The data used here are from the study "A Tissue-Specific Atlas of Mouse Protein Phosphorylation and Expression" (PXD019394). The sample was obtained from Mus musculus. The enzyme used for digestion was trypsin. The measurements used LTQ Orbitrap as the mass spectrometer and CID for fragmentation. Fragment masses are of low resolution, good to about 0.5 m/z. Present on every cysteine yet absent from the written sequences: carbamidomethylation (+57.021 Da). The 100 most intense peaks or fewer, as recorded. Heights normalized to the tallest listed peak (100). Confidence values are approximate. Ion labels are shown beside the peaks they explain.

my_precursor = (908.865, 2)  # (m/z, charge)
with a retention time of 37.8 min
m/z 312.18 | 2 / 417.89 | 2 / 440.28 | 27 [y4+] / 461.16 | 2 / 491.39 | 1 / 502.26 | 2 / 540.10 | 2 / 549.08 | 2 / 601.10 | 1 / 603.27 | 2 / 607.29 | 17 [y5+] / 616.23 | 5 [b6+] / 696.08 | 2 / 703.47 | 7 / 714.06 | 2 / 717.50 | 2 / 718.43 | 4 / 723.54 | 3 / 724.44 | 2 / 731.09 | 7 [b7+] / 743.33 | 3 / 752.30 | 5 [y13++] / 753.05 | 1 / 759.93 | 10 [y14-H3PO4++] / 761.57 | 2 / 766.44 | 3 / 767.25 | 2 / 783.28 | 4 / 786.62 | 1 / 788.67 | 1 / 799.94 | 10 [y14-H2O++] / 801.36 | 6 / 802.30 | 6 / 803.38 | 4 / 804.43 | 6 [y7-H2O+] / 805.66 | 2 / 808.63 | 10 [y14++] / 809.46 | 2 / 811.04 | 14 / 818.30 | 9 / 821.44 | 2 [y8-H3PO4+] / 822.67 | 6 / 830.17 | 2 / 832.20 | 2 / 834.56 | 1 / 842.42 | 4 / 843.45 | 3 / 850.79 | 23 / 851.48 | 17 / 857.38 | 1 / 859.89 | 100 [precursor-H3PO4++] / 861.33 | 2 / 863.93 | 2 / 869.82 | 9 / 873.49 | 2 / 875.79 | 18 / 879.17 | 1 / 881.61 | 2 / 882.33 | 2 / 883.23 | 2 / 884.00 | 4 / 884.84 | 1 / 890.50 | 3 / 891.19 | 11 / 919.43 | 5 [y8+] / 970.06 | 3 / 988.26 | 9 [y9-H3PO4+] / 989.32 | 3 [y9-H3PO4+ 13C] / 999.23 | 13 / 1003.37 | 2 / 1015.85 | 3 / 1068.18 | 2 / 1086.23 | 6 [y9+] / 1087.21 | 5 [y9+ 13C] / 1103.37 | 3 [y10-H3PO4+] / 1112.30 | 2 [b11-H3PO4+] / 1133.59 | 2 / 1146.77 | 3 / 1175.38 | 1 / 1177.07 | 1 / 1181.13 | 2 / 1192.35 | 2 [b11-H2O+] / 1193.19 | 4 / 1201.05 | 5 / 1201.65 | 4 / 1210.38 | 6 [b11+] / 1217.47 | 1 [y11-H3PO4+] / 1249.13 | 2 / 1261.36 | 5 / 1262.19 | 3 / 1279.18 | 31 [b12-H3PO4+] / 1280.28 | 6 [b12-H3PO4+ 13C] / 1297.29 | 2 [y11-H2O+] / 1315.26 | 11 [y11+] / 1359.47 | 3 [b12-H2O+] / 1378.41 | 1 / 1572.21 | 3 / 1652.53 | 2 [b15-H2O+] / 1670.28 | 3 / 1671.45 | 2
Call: AELGMNDS(ph)PSQS(ph)PPVK (0.75); alternatively AELGMNDSPS(ph)QS(ph)PPVK (0.20)
Too few site-determining ions to place the modification firmly.
Measured neutral mass: 1815.715 Da